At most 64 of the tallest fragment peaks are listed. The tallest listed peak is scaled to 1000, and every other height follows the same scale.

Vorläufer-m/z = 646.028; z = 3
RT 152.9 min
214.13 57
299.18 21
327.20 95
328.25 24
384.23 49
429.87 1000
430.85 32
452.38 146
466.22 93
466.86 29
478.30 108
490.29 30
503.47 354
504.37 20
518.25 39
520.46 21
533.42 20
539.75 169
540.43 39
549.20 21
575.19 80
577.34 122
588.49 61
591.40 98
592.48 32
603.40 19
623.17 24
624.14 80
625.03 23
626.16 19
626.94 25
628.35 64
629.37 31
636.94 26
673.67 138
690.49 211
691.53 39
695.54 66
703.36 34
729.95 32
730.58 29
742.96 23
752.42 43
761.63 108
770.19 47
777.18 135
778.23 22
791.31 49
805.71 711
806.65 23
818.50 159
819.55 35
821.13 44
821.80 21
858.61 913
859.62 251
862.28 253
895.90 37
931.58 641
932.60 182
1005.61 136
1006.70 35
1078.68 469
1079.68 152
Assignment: [Carbamyl]-GIIGYRDIFPAVLSLMK
ID confidence: 85%
Elemental formula: C90H146N22O23S | Cleavages seen: 12 of 16 | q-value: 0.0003 | Source protein: (R,R)-butanediol dehydrogenase (bdhA, O34788) | Location: 289-305 | Species: Bacillus subtilis | Neutral mass: 1935.062 Da
Interpreted peaks: y8^2 (429.87), y8 (858.61), y14^2 (805.71), b8 (931.58), b9 (1078.68), y9^2 (503.47), y15^2 (862.28), y8 M+1 (859.62), y6 (690.49), b8 M+1 (932.60), b9^2 (539.75), b7 (818.50), b9 M+1 (1079.68), b12^2 (673.67), y9 (1005.61), y13^2 (777.18), y7 (761.63), y4 (478.30), y5 (591.40), b3 (327.20), b8^2 (466.22), y15^3 (575.19), b11^2 (624.14), y12^2 (695.54), b10^2 (588.49), b2 (214.13), b4 (384.23), y6 M+1 (691.53), b7 M+1 (819.55), y9 M+1 (1006.70), b6 (703.36), y5 M+1 (592.48), b13^2 (729.95), a3 (299.18)

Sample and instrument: The sample was prepared from Bacillus subtilis subsp. subtilis str. 168. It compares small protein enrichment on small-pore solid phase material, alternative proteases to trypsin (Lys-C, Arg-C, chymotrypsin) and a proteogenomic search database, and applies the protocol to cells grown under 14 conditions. Sample conditions: strain: 168 trp+; material: cells; extract: Lys-C digest; method: LTQ Orbitrap Elite, CID. The digestion used trypsin. Fragmentation technique: CID. Fragments were measured at unit resolution, so match them within 0.5 m/z.